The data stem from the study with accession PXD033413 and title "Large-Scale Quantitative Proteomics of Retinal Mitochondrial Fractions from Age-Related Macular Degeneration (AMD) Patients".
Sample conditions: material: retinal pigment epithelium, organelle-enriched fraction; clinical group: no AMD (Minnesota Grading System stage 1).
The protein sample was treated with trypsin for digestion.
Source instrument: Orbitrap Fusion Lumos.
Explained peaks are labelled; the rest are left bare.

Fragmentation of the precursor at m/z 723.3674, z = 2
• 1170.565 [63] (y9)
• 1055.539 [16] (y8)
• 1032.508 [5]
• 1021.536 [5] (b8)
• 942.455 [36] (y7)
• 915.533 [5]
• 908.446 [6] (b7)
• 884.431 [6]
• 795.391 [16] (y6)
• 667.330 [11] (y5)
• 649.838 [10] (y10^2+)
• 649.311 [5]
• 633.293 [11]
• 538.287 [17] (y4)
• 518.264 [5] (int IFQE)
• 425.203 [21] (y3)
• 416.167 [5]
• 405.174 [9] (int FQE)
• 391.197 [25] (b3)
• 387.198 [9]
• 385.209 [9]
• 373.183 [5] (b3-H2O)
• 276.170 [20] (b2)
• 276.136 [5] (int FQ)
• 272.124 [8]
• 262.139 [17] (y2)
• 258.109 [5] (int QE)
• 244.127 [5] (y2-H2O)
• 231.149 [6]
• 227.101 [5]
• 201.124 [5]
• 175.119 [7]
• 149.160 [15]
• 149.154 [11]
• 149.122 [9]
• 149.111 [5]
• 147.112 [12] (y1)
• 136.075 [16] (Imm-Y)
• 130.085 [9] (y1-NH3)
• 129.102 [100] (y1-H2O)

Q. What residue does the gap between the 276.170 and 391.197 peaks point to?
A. For a gap of 115.027, the match is aspartate (D), with residue mass 115.027.

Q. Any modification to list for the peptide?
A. None.

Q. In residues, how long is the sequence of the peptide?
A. It contains 11 residues.

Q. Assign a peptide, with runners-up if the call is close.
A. FKDIFQEIYDK, probability 0.99

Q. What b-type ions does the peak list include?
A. b2, b3, b7 and b8.

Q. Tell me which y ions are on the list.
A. y1, y2, y3, y4, y5, y6, y7, y8, y9 and y10.

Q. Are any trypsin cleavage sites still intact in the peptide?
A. 1 (after K2).

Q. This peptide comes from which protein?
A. Isocitrate dehydrogenase [NADP] cytoplasmic (IDH1, O75874), residues 223 to 233.